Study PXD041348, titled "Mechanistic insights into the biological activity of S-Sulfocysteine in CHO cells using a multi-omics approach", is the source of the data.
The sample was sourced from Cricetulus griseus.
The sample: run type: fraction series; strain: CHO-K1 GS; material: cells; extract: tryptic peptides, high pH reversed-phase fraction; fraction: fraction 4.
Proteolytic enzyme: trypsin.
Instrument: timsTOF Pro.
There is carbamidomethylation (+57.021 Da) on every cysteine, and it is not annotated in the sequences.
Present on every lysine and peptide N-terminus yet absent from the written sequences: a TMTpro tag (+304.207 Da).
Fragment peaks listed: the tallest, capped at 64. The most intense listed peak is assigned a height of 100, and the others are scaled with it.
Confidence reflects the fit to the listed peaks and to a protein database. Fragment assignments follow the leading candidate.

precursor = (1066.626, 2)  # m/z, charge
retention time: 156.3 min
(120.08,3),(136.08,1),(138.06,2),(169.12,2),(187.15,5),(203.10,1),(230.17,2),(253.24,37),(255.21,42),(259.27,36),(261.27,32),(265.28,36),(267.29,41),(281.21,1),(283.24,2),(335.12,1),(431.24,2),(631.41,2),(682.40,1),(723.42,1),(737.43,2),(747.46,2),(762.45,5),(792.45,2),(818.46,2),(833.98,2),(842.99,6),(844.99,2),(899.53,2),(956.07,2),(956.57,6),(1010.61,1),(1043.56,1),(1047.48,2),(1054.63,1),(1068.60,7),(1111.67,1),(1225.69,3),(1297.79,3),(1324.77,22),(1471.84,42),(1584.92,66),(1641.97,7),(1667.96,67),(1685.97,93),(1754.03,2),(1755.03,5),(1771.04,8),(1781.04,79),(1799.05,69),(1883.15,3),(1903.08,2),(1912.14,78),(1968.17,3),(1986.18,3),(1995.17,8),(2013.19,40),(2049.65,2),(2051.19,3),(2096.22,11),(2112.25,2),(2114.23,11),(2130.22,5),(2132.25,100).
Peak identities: 1010.61: b4 | 1111.67: b5 | 1225.69: b6 | 1324.77: b7 | 1471.84: b8 | 1584.92: b9 | 1685.97: b10 | 1799.05: b11 | 1912.14: b12 | 956.57: b12 2+ | 2013.19: b13 | 203.10: y2-H2O | 1667.96: b10-H2O | 1781.04: b11-H2O | 1995.17: b13-H2O | 2132.25: precursor | 120.08: imm(F)
Leading candidate: KGTDTNVFITILTT - 0.99
Calculated monoisotopic mass: 2131.2386 Da
Bonds covered: 10 of 13
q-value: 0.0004
Specificity: one end was not made by the enzyme
Residues whose order the peaks leave open: K1-D4